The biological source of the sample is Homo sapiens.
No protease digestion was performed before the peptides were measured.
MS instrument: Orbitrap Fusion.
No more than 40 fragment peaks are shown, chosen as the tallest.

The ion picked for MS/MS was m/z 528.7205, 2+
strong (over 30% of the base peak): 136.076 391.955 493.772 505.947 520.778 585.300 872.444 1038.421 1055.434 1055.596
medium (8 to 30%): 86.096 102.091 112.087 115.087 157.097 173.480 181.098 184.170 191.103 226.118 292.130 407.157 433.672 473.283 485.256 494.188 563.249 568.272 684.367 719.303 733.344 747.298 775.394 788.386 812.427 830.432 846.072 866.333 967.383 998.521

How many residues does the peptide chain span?
Number of residues: 9.

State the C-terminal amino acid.
Alanine (A).

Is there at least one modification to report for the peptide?
Yes. Modification(s): oxidation on M7.

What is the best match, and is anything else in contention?
YQDSPQM[+15.9949]TA - high, 99%

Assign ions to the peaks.
y2+ (191.103), y5+ (563.249), b2+ (292.130), b3+ (407.157), b4+ (494.188), b6+ (719.303), b7+ (866.333), b8+ (967.383), y7-H2O+ (747.298), imm Y (136.076)
Likely co-fragmented peptide: RLAEDVQRA (2+), giving y4+ (473.283), b5+ (585.300), b6+ (684.367), y7+ (788.386), b7+ (812.427)